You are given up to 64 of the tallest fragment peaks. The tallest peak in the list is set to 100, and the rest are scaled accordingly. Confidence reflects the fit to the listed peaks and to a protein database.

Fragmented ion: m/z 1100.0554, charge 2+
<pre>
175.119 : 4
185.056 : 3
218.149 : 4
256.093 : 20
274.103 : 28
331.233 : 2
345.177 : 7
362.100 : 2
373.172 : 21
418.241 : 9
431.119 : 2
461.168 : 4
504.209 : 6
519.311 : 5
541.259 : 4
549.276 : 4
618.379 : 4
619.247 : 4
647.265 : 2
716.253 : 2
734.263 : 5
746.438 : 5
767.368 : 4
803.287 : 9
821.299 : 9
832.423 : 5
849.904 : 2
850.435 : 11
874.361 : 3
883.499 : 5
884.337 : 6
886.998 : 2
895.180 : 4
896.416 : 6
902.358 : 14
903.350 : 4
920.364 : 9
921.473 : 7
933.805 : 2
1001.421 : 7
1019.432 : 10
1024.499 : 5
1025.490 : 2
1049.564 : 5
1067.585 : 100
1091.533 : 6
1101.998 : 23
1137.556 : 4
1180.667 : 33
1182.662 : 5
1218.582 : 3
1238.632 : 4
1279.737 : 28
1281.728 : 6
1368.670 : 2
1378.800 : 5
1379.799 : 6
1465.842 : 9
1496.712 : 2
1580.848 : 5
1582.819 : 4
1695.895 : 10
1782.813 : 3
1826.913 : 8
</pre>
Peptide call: DSAVMDDSVVIPSHQVSTLAK (very strong, 99%)
Theoretical neutral mass: 2198.0889 Da; Bond coverage: 15 of 20; Protein: Ankyrin-2 (ANK2, Q01484); Order not fixed by the main ion series: D1-A3, P12-S13, S17-T18, A20-K21
Peaks accounted for: {"218.149": "y2 +AK", "331.233": "y3 +L", "519.311": "y5 +ST", "618.379": "y6 +V", "746.438": "y7 +Q", "883.499": "y8 +H", "1067.585": "y10 +PS", "1180.667": "y11 +I", "1279.737": "y12 +V", "1378.800": "y13 +V", "1465.842": "y14 +S", "1580.848": "y15 +D", "1695.895": "y16 +D", "1826.913": "y17 +M", "274.103": "b3 +DSA", "373.172": "b4 +V", "504.209": "b5 +M", "619.247": "b6 +D", "734.263": "b7 +D", "821.299": "b8 +S", "920.364": "b9 +V", "1019.432": "b10 +V", "1049.564": "y10-H2O", "185.056": "b2-H2O", "256.093": "b3-H2O", "716.253": "b7-H2O", "803.287": "b8-H2O", "902.358": "b9-H2O", "1001.421": "b10-H2O", "345.177": "a4", "1091.533": "precursor-NH3²⁺", "362.100": "internal MDD", "461.168": "internal VMDD", "549.276": "internal PSHQV", "1379.799": "y13 13C"}

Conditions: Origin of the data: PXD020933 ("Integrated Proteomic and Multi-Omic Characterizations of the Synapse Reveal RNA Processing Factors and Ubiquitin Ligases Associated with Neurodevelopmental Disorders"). Species in the dataset: Homo sapiens and Mus musculus. Recorded for this sample: strain: hiPSC-derived induced neurons; material: induced neurons; time: 3 weeks; extract: postsynaptic density fraction. Digested with trypsin. The instrument was Q Exactive, and the fragmentation method was HCD.